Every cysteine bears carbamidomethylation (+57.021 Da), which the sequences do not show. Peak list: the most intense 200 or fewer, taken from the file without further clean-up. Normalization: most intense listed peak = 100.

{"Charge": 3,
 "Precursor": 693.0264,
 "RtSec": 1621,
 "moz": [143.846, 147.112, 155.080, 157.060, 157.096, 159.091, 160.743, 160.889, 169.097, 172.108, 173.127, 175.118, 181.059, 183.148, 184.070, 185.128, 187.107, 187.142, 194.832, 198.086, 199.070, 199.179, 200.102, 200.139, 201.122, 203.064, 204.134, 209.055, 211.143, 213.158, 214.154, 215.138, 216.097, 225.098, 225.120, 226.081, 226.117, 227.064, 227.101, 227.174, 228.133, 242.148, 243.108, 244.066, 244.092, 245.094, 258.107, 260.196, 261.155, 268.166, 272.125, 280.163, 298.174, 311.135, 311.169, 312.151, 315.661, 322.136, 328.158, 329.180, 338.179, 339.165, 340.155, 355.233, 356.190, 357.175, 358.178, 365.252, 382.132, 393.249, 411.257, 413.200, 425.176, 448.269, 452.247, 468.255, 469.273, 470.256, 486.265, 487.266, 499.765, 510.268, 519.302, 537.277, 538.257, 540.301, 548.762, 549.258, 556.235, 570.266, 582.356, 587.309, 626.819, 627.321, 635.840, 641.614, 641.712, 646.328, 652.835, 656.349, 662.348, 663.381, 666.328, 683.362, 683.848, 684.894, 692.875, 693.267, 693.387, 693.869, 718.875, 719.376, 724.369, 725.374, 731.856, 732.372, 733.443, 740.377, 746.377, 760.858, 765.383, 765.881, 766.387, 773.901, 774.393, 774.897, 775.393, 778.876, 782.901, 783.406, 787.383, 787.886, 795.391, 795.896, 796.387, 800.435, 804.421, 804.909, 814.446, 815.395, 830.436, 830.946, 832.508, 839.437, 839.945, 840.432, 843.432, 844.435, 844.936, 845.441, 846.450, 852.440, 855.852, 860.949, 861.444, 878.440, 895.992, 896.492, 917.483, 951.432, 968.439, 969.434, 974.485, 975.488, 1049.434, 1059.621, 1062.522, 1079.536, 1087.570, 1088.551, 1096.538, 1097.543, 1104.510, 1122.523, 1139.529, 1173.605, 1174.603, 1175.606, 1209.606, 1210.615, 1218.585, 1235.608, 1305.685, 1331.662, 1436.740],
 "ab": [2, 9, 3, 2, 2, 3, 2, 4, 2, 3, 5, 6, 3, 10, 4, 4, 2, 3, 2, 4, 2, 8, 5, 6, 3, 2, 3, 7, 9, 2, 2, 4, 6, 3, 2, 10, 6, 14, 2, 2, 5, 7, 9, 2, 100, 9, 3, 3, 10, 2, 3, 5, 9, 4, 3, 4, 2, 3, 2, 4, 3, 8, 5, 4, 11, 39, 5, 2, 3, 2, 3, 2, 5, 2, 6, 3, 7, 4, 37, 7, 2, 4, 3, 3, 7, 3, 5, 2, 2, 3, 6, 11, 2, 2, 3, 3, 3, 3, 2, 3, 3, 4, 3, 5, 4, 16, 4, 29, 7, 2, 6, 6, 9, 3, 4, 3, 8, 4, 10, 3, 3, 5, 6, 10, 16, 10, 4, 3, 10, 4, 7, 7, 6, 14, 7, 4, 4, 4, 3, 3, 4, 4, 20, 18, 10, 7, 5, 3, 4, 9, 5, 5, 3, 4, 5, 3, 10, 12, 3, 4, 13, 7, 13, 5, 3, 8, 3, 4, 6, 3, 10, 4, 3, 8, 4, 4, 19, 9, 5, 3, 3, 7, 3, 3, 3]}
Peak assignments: none
Candidate: unassigned
Precursor neutral mass: 2076.057 Da

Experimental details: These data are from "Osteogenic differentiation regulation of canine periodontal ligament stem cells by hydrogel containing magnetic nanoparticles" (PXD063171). This sample is of Canis lupus lupus origin. The study tests whether an injectable silk fibroin hydrogel containing magnetic nanohydroxyapatite and/or osteogenic growth peptide promotes osteogenic differentiation of canine periodontal ligament stem cells. Proteomics of cells cultured with the different hydrogel formulations was used to identify the signalling pathways involved. Experimental condition: material: periodontal ligament stem cells. The peptides come from proteins digested with trypsin. Run on Q Exactive.